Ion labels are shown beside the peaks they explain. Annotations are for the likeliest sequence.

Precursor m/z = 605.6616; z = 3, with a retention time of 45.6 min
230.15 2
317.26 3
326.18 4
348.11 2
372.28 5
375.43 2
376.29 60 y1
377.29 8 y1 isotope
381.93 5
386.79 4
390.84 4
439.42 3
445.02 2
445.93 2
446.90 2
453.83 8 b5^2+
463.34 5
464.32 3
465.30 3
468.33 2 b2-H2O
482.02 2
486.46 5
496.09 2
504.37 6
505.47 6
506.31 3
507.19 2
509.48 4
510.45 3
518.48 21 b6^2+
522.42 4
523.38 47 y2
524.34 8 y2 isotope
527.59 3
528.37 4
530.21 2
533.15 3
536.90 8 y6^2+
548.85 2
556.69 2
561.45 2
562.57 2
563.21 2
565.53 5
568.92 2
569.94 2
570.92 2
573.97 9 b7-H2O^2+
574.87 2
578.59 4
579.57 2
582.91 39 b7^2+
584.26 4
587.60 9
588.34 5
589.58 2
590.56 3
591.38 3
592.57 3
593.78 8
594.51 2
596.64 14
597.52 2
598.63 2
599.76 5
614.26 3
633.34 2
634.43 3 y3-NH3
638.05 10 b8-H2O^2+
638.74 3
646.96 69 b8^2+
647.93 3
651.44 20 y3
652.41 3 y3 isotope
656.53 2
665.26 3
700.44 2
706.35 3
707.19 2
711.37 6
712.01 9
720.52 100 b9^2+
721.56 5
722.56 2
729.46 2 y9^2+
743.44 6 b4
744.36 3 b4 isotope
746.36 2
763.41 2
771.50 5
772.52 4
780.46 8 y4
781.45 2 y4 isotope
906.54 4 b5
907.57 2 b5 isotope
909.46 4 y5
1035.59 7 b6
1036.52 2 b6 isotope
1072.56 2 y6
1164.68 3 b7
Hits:
#1 K[+229.1629]QQEYEEQFK[+229.1629], 70%
#2 [+229.1629]-KQQEYEEQFK[+229.1629], 25%
The peaks do not settle the modification site.
Protein's organism: Homo sapiens; Measured neutral mass: 1813.963 Da

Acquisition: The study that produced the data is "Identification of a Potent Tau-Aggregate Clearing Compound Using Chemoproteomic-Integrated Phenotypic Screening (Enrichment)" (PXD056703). Taxonomy: Homo sapiens. The sample: strain: SH-SY5Y; material: cell lysate; extract: streptavidin enrichment of probe-labelled proteins. Enzymatic digestion was performed using trypsin. These are CID spectra acquired on Orbitrap Fusion Lumos. Fragments were measured at unit resolution, so match them within 0.5 m/z.